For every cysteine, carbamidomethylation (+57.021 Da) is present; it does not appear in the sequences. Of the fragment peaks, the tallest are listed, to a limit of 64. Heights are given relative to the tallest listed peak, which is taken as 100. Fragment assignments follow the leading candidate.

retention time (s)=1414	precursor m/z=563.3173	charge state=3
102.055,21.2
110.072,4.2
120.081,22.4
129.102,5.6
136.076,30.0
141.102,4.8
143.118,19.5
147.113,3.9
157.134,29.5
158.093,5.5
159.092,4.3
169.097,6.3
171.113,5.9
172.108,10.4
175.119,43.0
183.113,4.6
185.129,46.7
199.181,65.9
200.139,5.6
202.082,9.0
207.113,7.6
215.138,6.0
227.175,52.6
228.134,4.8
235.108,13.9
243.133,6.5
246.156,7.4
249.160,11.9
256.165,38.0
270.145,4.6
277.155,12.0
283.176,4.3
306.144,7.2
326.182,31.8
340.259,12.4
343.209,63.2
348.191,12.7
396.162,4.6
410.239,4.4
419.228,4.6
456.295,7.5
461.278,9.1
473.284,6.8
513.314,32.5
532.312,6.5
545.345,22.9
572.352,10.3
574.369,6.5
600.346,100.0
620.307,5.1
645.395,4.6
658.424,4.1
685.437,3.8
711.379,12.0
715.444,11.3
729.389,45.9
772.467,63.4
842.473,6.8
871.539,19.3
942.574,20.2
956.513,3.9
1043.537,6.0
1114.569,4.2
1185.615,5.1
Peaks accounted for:
y1 +R	175.119
y2 +A	246.156
y3 +P	343.209
y3 2+	172.108
y4 +I	456.295
y5 +G	513.314
y6 +S	600.346
y7 +E	729.389
y8 +L	842.473
y9 +N	956.513
y12 +AAS	1185.615
b2 +LL	227.175
b3 +I	340.259
b6 +YAA	645.395
y1-NH3	158.093
y3-NH3	326.182
y7-H2O	711.379
a2	199.181
internal PA-CO	141.102
internal GI-CO	143.118
internal PA	169.097
internal GI	171.113
internal NL-CO	200.139
internal SN	202.082
internal YA-CO	207.113
internal LE-CO	215.138
internal NL	228.134
internal YA	235.108
internal LE	243.133
internal IY-CO	249.160
internal IY	277.155
internal YAA	306.144
internal IYA	348.191
internal IYAA	419.228
internal LIYA	461.278
immonium E	102.055
immonium Y	136.076
Best match: LLIYAASNLESGIPAR (very strong)
Formula: C76H126N20O23 | Precursor error: -0.2 ppm | Backbone bonds with an ion: 13 of 15 | Neutral mass: 1686.930 Da

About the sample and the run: Digest: trypsin. Which instrument and fragmentation? Q Exactive HF and HCD.